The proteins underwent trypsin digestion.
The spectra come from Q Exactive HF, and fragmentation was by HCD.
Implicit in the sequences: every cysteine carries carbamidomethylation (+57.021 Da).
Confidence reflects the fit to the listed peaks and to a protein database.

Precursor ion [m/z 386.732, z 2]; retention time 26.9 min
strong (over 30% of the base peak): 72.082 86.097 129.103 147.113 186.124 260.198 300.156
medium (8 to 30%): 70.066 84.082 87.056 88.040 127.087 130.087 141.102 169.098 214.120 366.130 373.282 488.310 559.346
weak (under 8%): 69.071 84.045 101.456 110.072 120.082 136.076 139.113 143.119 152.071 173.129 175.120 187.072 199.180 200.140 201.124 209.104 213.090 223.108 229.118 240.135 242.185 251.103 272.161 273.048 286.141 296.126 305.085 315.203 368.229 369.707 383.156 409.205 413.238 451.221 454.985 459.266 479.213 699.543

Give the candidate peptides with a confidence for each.
NVADILK
ID confidence: 99%

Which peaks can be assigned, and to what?
y1 +K	147.113
y2 +L	260.198
y3 +I	373.282
y4 +D	488.310
y5 +A	559.346
b2 +NV	214.120
y1-H2O	129.103
y1-NH3	130.087
y2-H2O	242.185
b4-NH3	383.156
a1	87.056
a2	186.124
AD internal	187.072
DI-CO internal	201.124
DI internal	229.118
VAD internal	286.141
ADI internal	300.156
ADIL internal	413.238
imm. V	72.082
imm. K-NH3	84.082
imm. L/I	86.097
imm. D	88.040

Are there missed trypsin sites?
Missed sites: 0.

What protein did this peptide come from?
Metallo-beta-lactamase domain-containing protein (SMACR_07719, A0A8S8ZB48), residues 97 to 103.

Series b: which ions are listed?
b2.

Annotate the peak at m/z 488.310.
The ion y4 gives the peak at m/z 488.310; it corresponds to the last 4 residues (DILK), charge 1+.